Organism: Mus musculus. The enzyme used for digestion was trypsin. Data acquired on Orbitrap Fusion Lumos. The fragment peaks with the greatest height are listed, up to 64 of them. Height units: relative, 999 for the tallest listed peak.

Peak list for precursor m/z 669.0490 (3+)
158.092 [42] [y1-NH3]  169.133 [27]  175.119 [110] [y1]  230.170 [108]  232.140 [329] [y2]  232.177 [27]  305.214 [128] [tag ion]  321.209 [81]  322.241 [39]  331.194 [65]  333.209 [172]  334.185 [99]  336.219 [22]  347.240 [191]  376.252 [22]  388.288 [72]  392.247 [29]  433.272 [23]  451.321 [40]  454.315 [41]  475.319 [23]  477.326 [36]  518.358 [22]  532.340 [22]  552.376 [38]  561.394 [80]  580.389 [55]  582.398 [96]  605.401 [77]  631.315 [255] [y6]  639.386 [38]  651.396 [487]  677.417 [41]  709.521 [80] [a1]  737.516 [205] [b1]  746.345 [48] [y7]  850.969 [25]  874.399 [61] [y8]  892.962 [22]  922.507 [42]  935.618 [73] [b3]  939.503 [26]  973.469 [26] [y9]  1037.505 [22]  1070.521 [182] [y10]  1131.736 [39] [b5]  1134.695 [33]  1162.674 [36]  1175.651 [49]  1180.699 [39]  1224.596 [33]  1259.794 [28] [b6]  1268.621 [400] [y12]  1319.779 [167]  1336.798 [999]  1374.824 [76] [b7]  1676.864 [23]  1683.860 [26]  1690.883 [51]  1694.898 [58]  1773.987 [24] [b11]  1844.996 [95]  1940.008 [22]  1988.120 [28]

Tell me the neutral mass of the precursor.
Using (m/z − 1.00728) × 3, the mass is 2004.125 Da.

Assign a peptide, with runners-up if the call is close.
[TMTpro]-K[TMTpro]PTPVQDVQGDGR
How sure: 99%

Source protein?
Platelet-activating factor acetylhydrolase IB subunit alpha1 (Pafah1b3, Q61205), residues 11 to 23.

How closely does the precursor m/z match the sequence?
Calc. m/z 669.0489, error +0.1 ppm.